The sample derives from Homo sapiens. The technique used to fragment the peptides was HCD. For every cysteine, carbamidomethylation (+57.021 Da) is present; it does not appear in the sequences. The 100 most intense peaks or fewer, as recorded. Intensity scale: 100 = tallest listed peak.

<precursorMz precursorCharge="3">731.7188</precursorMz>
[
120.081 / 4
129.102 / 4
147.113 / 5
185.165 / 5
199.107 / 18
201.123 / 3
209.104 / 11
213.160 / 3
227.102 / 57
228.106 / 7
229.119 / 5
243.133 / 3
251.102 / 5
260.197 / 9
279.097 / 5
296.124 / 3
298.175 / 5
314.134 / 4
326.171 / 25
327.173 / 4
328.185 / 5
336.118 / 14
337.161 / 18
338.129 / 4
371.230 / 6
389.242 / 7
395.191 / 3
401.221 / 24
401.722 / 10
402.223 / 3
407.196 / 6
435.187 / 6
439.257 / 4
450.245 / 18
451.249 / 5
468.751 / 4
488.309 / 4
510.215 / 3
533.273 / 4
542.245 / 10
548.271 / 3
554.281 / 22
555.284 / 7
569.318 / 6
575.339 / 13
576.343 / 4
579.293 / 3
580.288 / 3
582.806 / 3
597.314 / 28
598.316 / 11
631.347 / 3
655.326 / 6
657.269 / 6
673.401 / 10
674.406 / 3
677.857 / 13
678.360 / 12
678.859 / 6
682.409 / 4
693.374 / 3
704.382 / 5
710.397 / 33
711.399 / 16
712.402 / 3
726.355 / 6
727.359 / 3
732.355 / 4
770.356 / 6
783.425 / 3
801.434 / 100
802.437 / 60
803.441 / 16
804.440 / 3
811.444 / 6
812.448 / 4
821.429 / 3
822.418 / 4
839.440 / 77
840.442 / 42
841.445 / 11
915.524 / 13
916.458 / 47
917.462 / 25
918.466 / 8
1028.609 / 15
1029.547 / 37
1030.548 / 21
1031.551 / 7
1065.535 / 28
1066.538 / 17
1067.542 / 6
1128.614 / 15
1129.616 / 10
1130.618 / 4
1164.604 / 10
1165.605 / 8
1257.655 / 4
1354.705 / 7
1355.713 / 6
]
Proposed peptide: AHQLFLEPEVLDPESVELK (99%)
Modifications: none
Share of listed intensity explained: 89%
Bond coverage: 17 of 18
Protein: Flap endonuclease 1 (FEN1, P39748)
Location: 279-297
Precursor neutral mass: 2192.135 Da
Interpreted peaks: 120.081 -> immonium F, 129.102 -> y1-H2O, 147.113 -> y1, 185.165 -> internal VL-CO, 199.107 -> internal EP-CO, 201.123 -> internal EV-CO, 209.104 -> b2, 213.160 -> internal VL, 227.102 -> internal EP, 228.106 -> internal EP isotope, 229.119 -> internal EV, 243.133 -> internal LE, 260.197 -> y2, 296.124 -> internal PES-H2O, 314.134 -> internal PES, 326.171 -> internal PEV, 327.173 -> internal PEV isotope, 328.185 -> internal VLD, 337.161 -> b3, 371.230 -> y3-H2O, 389.242 -> y3, 401.221 -> y7++, 401.722 -> y7++ isotope, 402.223 -> y7++ 2nd isotope, 439.257 -> internal PEVL, 450.245 -> b4, 451.249 -> b4 isotope, 468.751 -> b8++, 488.309 -> y4, 533.273 -> b9++, 542.245 -> internal PESVE, 554.281 -> internal PEVLD, 555.284 -> internal PEVLD isotope, 569.318 -> a5, 575.339 -> y5, 576.343 -> y5 isotope, 580.288 -> b5-NH3, 582.806 -> b10++, 597.314 -> b5, 598.316 -> b5 isotope, 655.326 -> internal PESVEL, 677.857 -> y12++, 678.360 -> y12++ isotope, 678.859 -> y12++ 2nd isotope, 693.374 -> b6-NH3, 704.382 -> y6, 710.397 -> b6, 711.399 -> b6 isotope, 712.402 -> b6 2nd isotope, 783.425 -> y7-H2O, 801.434 -> y7, 802.437 -> y7 isotope, 803.441 -> y7 2nd isotope, 804.440 -> y7 3rd isotope, 811.444 -> a7, 812.448 -> a7 isotope, 821.429 -> b7-H2O, 822.418 -> b7-NH3, 839.440 -> b7, 840.442 -> b7 isotope, 841.445 -> b7 2nd isotope, 916.458 -> y8, 917.462 -> y8 isotope, 918.466 -> y8 2nd isotope, 1029.547 -> y9, 1030.548 -> y9 isotope, 1031.551 -> y9 2nd isotope, 1065.535 -> b9, 1066.538 -> b9 isotope, 1067.542 -> b9 2nd isotope, 1128.614 -> y10, 1129.616 -> y10 isotope, 1130.618 -> y10 2nd isotope, 1164.604 -> b10, 1165.605 -> b10 isotope, 1257.655 -> y11, 1354.705 -> y12, 1355.713 -> y12 isotope